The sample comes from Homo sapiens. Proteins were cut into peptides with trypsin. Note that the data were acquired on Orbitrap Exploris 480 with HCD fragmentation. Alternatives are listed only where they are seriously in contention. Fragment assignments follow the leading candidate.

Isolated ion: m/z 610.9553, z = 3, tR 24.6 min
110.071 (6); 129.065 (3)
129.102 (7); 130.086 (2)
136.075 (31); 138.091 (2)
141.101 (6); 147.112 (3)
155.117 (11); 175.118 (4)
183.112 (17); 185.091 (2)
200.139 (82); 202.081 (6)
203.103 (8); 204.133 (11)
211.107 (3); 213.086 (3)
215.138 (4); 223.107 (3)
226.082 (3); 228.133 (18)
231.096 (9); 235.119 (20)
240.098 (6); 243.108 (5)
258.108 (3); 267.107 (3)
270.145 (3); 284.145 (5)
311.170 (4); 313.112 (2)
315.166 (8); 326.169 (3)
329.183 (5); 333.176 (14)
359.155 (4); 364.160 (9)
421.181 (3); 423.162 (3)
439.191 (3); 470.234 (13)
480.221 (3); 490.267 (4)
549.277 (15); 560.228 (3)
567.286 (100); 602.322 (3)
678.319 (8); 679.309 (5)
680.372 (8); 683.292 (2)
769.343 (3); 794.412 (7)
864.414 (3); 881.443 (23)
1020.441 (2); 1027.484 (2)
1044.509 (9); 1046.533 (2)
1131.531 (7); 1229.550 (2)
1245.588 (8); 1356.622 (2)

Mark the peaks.
147.112 is y1; 204.133 is y2; 333.176 is y3; 470.234 is y4; 567.286 is y5; 284.145 is y5++; 680.372 is y6; 794.412 is y7; 881.443 is y8; 1044.509 is y9; 1131.531 is y10; 1245.588 is y11; 228.133 is b2; 329.183 is b3; 129.102 is y1-H2O; 130.086 is y1-NH3; 315.166 is y3-H2O; 549.277 is y5-H2O; 864.414 is y8-NH3; 1027.484 is y9-NH3; 1356.622 is y12-NH3; 678.319 is y12-H2O++; 211.107 is b2-NH3; 311.170 is b3-H2O; 683.292 is b6-NH3; 769.343 is b7-H2O; 200.139 is a2; 202.081 is NS internal; 203.103 is TE-CO internal; 213.086 is TE-H2O internal; 215.138 is LT internal; 231.096 is TE internal; 235.119 is PH internal; 240.098 is EQ-H2O internal; 243.108 is QN internal; 258.108 is EQ internal; 267.107 is HE internal; 359.155 is TEQ internal; 364.160 is PHE internal; 421.181 is PHEG internal; 110.071 is imm H; 136.075 is imm Y

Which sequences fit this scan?
NLTEQNSYSNIPHEGK 99%

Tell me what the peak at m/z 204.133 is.
The signal at m/z 204.133 corresponds to y2, namely the last 2 residues (GK), charge 1+.

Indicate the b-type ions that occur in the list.
b2 and b3.

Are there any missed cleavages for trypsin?
Missed sites: 0.